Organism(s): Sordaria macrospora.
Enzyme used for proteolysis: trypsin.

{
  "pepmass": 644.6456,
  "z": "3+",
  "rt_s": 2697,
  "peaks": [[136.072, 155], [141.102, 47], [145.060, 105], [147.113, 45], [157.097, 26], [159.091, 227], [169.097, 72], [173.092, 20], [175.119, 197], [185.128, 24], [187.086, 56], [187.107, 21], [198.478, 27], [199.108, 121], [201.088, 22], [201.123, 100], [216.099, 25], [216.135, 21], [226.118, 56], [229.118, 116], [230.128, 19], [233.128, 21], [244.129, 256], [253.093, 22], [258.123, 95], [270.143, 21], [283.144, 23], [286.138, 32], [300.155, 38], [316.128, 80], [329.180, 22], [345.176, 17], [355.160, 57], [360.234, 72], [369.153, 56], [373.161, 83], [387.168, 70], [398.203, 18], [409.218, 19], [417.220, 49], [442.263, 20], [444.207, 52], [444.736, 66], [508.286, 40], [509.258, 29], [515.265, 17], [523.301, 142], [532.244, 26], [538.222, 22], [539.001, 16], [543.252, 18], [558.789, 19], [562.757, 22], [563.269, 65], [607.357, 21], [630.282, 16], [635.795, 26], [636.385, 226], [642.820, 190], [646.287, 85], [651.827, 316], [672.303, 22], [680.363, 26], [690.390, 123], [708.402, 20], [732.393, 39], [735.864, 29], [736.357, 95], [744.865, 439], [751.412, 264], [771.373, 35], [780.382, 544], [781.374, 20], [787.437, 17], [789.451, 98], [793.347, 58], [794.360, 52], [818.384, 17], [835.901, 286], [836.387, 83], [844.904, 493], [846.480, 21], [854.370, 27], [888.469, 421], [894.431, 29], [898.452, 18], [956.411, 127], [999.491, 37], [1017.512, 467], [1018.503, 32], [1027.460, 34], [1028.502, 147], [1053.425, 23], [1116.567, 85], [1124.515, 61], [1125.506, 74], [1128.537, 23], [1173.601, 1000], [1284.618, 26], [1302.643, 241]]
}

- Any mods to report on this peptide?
  No modifications to list.

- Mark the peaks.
  175.119 [y1 +R] | 360.234 [y3 +GK] | 523.301 [y4 +Y] | 636.385 [y5 +L] | 751.412 [y6 +D] | 888.469 [y7 +H] | 444.736 [y7^2+] | 1017.512 [y8 +E] | 509.258 [y8^2+] | 1116.567 [y9 +V] | 558.789 [y9^2+] | 1173.601 [y10 +G] | 1302.643 [y11 +E] | 651.827 [y11^2+] | 744.865 [y12^2+ +W] | 780.382 [y13^2+ +A] | 844.904 [y14^2+ +E] | 894.431 [y15^2+ +V] | 145.060 [b2 +SG] | 244.129 [b3 +V] | 444.207 [b5 +EA] | 630.282 [b6 +W] | 999.491 [y8-H2O] | 1284.618 [y11-H2O] | 642.820 [y11-H2O^2+] | 735.864 [y12-H2O^2+] | 736.357 [y12-NH3^2+] | 771.373 [y13-H2O^2+] | 835.901 [y14-H2O^2+] | 836.387 [y14-NH3^2+] | 226.118 [b3-H2O] | 355.160 [b4-H2O] | 216.135 [a3] | 157.097 [internal GV] | 173.092 [internal EA-CO] | 201.088 [internal EA] | 229.118 [internal VE] | 230.128 [internal AW-CO] | 253.093 [internal HD] | 258.123 [internal AW] | 286.138 [internal GVE] | 300.155 [internal VEA] | 316.128 [internal WE] | 369.153 [internal EAW-H2O] | 387.168 [internal EAW] | 159.091 [immonium W]

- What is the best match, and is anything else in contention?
  SGVEAWEGVEHDLYGKR (confident, 99%)
Likely also present: VTHAVVTVPAYFNDNQR (3+, m/z 644.33): 201.123 [b2] | 409.218 [b4] | 417.220 [y3] | 508.286 [b5] | 532.244 [y4] | 607.357 [b6] | 646.287 [y5] | 708.402 [b7] | 1027.460 [y8] | 1124.515 [y9]